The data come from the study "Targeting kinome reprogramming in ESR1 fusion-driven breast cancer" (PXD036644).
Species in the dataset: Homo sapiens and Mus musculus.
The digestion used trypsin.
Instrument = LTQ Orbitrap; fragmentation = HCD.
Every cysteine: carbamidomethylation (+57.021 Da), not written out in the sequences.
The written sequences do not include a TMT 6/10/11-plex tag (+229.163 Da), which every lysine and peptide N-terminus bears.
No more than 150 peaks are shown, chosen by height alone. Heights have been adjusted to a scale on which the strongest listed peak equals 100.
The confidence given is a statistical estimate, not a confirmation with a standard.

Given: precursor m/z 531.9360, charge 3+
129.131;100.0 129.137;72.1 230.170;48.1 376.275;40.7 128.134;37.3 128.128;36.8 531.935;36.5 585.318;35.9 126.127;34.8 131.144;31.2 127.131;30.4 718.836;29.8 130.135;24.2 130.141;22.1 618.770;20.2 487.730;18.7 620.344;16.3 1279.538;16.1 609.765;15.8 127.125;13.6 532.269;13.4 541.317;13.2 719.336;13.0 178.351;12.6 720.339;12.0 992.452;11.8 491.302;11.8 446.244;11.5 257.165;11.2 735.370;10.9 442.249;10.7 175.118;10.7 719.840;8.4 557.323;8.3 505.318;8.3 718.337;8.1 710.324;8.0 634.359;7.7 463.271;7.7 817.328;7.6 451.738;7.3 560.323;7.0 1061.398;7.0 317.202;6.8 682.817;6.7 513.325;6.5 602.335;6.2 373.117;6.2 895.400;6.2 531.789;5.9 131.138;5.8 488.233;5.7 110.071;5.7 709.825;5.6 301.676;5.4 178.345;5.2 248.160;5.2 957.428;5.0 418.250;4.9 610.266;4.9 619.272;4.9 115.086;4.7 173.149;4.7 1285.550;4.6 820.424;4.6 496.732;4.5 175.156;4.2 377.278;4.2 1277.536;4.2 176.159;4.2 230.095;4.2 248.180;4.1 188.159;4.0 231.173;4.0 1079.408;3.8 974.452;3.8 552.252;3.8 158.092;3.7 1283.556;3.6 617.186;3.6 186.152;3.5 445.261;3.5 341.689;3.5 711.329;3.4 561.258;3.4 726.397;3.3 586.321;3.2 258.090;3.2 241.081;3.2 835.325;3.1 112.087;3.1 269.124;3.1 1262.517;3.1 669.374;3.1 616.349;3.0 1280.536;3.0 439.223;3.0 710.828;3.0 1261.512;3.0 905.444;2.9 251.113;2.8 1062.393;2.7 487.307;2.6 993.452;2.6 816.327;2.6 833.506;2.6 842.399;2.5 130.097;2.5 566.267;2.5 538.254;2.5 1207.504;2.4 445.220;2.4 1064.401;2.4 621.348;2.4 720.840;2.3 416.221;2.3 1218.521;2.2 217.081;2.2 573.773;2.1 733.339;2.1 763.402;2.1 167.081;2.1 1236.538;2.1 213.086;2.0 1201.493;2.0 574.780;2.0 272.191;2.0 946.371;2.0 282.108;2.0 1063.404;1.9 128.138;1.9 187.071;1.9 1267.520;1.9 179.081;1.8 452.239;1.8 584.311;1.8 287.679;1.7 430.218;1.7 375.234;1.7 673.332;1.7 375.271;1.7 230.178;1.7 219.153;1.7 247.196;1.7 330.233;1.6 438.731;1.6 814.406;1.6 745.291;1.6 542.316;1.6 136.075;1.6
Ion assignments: 376.28 y1, 491.30 y2, 620.34 y3, 735.37 y4, 895.40 y5, 992.45 y6, 496.73 y6++, 317.20 b1, 446.24 b2, 301.68 b3++, 430.22 b5++, 974.45 b6, 487.73 b6++, 552.25 b7++, 1218.52 b8, 609.77 b8++, 602.34 y3-H2O, 718.34 y4-NH3, 566.27 y7-NH3++, 585.32 b3-NH3, 341.69 b4-NH3++, 842.40 b5-NH3, 957.43 b6-NH3, 1201.49 b8-NH3, 418.25 a2, 531.94 parent+++, 373.12 internal-PCD, 617.19 internal-PCDED, 112.09 R-NH3 immonium, 230.17 whole tag, 126.13 reporter ion, 127.13 reporter ion, 127.13 reporter ion, 128.13 reporter ion, 128.13 reporter ion, 128.14 reporter ion, 129.13 reporter ion, 129.14 reporter ion, 130.14 reporter ion, 130.14 reporter ion, 131.14 reporter ion, 131.14 reporter ion, 231.17 whole tag isotope, 377.28 y1 isotope, 488.23 b6++ isotope, 532.27 parent+++ isotope, 586.32 b3-NH3 isotope, 610.27 b8++ isotope, 621.35 y3 isotope, 993.45 y6 isotope
Putative IDs:
1. SERPCDEDK (confident)
Mods: only the fixed ones
Chemical formula: C59[13C]8H110N16[15N]2O24S
Matched intensity: 63%
Source protein: Zinc finger protein 280C (ZNF280C, Q8ND82)
Position in protein: 274-282
Species: Homo sapiens